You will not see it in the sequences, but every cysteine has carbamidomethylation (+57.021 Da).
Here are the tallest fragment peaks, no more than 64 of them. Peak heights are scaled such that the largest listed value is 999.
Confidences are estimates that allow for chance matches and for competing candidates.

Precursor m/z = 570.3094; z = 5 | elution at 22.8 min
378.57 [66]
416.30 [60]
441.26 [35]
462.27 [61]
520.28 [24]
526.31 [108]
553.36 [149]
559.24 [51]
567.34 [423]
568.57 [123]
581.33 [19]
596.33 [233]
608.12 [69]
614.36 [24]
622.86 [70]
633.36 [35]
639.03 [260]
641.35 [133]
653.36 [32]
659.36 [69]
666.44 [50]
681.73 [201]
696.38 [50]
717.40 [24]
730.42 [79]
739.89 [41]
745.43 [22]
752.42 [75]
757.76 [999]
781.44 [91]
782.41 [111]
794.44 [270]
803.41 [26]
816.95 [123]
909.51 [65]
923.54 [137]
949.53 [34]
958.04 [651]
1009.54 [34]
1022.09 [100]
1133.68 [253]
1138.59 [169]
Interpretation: [+42.0106]-ATAYQPMKPGKAGLEEPLEQIHKIR
Probability: 80%
Other possibilities: ATAYQPMK[+42.0106]PGKAGLEEPLEQIHKIR (prob. 20%)
Same sequence; the site is what is uncertain.
Precursor neutral mass: 2846.511 Da
Ions assigned, taking the likeliest candidate: y_20^3+ 757.76, y_17^2+ 958.04, y_9^2+ 567.34, y_17^3+ 639.03, y_9 1133.68, y_18^3+ 681.73, y_4 553.36, y_7 923.54, y_14^2+ 816.95, y_18^2+ 1022.09, y_13^2+ 781.44, y_10-18^2+ 622.86, y_9^3+ 378.57, y_16^2+ 909.51, y_7^2+ 462.27, y_3 416.30, b_5-18 559.24, y_5 666.44, y_11^2+ 696.38, y_17-17^2+ 949.53

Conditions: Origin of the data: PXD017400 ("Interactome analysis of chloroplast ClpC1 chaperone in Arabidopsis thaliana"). The biological source of the sample is Arabidopsis thaliana. Experimental condition: material: rosette leaf, StrepTactin affinity eluate. Digestion enzyme: trypsin. Data were collected on Q Exactive.